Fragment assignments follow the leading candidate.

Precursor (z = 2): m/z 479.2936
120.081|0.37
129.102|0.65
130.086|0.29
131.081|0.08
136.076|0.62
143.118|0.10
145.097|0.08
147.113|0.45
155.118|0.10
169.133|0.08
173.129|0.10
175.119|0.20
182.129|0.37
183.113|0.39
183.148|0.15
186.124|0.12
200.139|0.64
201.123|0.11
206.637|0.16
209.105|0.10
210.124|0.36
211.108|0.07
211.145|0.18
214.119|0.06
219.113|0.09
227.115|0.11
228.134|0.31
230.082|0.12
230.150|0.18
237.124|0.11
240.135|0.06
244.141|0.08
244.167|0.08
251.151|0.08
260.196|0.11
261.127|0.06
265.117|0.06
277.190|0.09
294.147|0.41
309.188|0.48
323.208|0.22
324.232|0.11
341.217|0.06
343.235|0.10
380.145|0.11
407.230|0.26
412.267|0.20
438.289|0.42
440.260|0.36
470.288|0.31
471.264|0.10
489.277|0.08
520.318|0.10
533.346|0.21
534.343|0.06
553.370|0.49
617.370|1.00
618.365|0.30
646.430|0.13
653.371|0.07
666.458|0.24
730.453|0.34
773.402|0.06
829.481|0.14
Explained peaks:
129.102	y1-H2O
130.086	y1-NH3
147.113	y1
183.148	int LP-CO
200.139	a2
210.124	b2-H2O
211.108	b2-NH3
211.145	int LP
228.134	b2
230.150	y2-CH4SO
261.127	int IM(+15.99)
277.190	y5-CH4SO^2
294.147	y2
309.188	y5^2
323.208	b3-H2O
341.217	b3
343.235	y3-CH4SO
407.230	y3
470.288	p-H2O^2
471.264	int PLIM(+15.99)
520.318	y4
533.346	b5-H2O
553.370	y5-CH4SO
617.370	y5
646.430	b6-H2O
666.458	y6-CH4SO
730.453	y6
Candidates, best first:
#1 QVLPLIM(+15.99)K 0.99
PTMs: oxidation on M7
Monoisotopic mass: 956.5729 Da
Mass error: -0.2 ppm
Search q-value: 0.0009
Organism: Dicentrarchus labrax
Stretches of unproven order: Q1-V2

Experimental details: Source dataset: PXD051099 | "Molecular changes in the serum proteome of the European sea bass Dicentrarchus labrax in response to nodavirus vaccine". This sample is of Dicentrarchus labrax origin. The sample: material: blood serum. For digestion, trypsin was used. The data come from Orbitrap Exploris 480.